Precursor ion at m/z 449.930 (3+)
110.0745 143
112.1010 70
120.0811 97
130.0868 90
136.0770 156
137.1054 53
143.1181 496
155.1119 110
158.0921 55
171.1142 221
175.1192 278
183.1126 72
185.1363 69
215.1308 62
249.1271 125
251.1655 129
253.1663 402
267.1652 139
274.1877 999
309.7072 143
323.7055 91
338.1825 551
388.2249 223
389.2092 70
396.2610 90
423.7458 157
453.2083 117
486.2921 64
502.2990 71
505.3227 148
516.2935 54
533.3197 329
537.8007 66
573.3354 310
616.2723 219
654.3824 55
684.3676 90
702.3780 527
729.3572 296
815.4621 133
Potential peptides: {"(+26)-LKQHIEAIDVR": "fairly high"}
Modified residues: an acetaldehyde adduct on the N-terminus
Calculated mass: 1346.7670 Da
Organism: Homo sapiens
Measured neutral mass: 1346.768 Da
Order not fixed by the main ion series: L1-Q3, I8-D9
Peak assignments:
  274.19 y2
  702.38 y6
  533.32 b4
  573.34 y5
  175.12 y1
  388.22 b6++
  423.75 b7++
  505.32 a4
  267.17 b4++
  815.46 y7
  323.71 b5++
  396.26 b3
  684.37 y6-H2O
  502.30 y4
  537.80 b9++
  158.09 y1-NH3
  516.29 b4-NH3

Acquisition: Species of origin: Homo sapiens. Digestion enzyme: trypsin. MS/MS acquired on Orbitrap Exploris 480.